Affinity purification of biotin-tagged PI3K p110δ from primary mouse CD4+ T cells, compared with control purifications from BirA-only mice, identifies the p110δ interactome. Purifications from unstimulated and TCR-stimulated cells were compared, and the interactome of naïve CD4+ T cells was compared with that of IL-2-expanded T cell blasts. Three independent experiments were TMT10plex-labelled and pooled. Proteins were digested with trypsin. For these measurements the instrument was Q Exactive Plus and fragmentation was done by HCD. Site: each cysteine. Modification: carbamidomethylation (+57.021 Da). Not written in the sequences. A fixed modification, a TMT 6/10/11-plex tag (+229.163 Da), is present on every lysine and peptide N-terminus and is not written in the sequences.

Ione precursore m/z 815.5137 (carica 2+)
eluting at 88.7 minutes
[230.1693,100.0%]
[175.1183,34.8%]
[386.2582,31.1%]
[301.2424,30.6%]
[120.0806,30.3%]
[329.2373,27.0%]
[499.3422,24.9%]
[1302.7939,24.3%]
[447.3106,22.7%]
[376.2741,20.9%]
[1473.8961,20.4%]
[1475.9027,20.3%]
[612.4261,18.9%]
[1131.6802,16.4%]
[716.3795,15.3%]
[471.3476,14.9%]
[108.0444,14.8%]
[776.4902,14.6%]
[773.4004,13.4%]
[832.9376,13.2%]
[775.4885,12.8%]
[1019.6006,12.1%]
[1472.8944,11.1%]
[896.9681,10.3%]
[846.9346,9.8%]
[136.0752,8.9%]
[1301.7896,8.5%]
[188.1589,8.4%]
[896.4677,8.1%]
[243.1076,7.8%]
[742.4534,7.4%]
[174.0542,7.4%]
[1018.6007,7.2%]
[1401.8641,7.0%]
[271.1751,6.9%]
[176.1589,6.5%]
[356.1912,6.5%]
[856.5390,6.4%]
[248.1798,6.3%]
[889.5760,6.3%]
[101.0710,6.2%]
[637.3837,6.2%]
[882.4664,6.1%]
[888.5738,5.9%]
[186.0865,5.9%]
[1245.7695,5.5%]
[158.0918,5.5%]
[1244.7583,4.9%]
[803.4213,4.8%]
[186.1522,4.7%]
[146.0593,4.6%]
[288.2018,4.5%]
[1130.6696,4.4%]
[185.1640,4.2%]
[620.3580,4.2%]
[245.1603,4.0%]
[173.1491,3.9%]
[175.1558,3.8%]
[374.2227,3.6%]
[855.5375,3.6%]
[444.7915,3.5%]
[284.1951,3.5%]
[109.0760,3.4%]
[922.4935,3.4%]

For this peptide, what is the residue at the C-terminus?
Residue: arginine (R).

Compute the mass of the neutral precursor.
In daltons, 1629.013, from (m/z − 1.00728) × 2.

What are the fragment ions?
101.0710 = immonium Q, 136.0752 = immonium Y, 158.0918 = y_1-NH3+, 175.1183 = y_1+, 230.1693 = whole tag, 243.1076 = internal GGQ, 271.1751 = y_2-NH3+, 284.1951 = internal GIL, 288.2018 = y_2+, 301.2424 = a_1+, 329.2373 = b_1+, 356.1912 = internal LGGQ, 386.2582 = b_2+, 471.3476 = a_3+, 499.3422 = b_3+, 612.4261 = b_4+, 742.4534 = y_7+, 775.4885 = b_5+, 855.5375 = y_8+, 888.5738 = b_6+, 889.5760 = b_6+ iso1, 1018.6007 = y_9+, 1130.6696 = b_9+, 1131.6802 = y_10+, 1244.7583 = y_11+, 1245.7695 = y_11+ iso1, 1301.7896 = y_12+

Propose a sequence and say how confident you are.
#1 VGILYLGGQLVIR	almost certain, 99%